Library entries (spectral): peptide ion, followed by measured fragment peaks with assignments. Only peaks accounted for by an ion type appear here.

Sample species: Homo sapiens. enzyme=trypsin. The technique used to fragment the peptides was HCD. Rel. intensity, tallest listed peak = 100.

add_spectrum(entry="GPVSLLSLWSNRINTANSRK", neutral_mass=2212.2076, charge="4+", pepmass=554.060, msms=[(155.08, 49, "b2"), (159.09, 41, "immonium W"), (173.13, 45, "SL-CO internal"), (201.12, 50, "SL internal"), (226.16, 11, "a3"), (254.15, 10, "b3"), (296.20, 10, "SLL-H2O internal"), (314.21, 9, "SLL internal"), (504.29, 19, "y4"), (587.33, 14, "y10^2+"), (622.33, 12, "y11-NH3^2+"), (630.84, 73, "y11^2+"), (676.37, 14, "y6"), (714.88, 7, "y12-H2O^2+"), (715.37, 18, "y12-NH3^2+"), (723.88, 100, "y12^2+"), (772.41, 7, "y7-H2O"), (780.42, 31, "y13^2+"), (790.42, 8, "y7"), (814.94, 10, "y14-H2O^2+"), (815.43, 21, "y14-NH3^2+"), (823.94, 97, "y14^2+"), (871.97, 14, "y15-NH3^2+"), (880.48, 36, "y15^2+"), (980.54, 9, "y17^2+")])
Probability correct: 0.99

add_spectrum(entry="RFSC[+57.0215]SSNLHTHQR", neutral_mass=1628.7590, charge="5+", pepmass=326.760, msms=[(110.07, 41, "immonium H"), (112.09, 21, "immonium R-NH3"), (120.08, 34, "immonium F"), (133.04, 34, "immonium C(cam)"), (147.08, 20, "SS-CO internal"), (157.06, 8, "SS-H2O internal"), (157.11, 11, "y1-H2O"), (175.07, 11, "SS internal"), (175.12, 16, "y1"), (187.10, 6, "b3-H2O^2+"), (202.08, 10, "SN internal"), (220.62, 6, "y3^2+"), (251.15, 7, "LH internal"), (271.15, 9, "y4^2+"), (276.18, 39, "a2"), (287.15, 6, "b2-NH3"), (303.18, 22, "y2"), (304.18, 100, "b2"), (330.67, 26, "y5-H2O^2+"), (331.51, 7, "y8^3+"), (339.68, 38, "y5^2+"), (360.52, 11, "y9^3+"), (363.21, 12, "a3"), (373.20, 13, "b3-H2O"), (387.21, 14, "y6-H2O^2+"), (391.21, 35, "b3"), (396.22, 25, "y6^2+"), (440.24, 23, "y3"), (444.23, 7, "y7-H2O^2+"), (444.72, 9, "y7-NH3^2+"), (453.24, 38, "y7^2+"), (487.75, 18, "y8-H2O^2+"), (496.75, 50, "y8^2+"), (531.27, 7, "y9-H2O^2+"), (540.27, 17, "y9^2+"), (541.28, 53, "y4"), (660.33, 6, "y5-H2O"), (678.34, 31, "y5")])
Probability correct: 0.99

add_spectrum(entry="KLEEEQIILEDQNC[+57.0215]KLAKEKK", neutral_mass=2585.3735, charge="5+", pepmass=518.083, msms=[(101.07, 21, "immonium Q"), (102.06, 25, "immonium E"), (129.10, 100, "y1-H2O"), (130.09, 15, "y1-NH3"), (133.04, 18, "immonium C(cam)"), (147.11, 22, "y1"), (275.21, 16, "y2"), (386.24, 8, "y3-H2O"), (500.27, 9, "b4"), (603.39, 9, "y5"), (604.34, 10, "b10-H2O^2+"), (615.34, 10, "y10-NH3^2+"), (629.31, 13, "b5"), (681.36, 20, "y11^2+"), (736.88, 11, "y12-H2O^2+"), (737.38, 12, "y12-H2O^2+ isotope"), (745.88, 28, "y12^2+"), (757.37, 24, "b6"), (802.43, 20, "y13^2+"), (870.46, 10, "b7")])
Probability correct: 0.99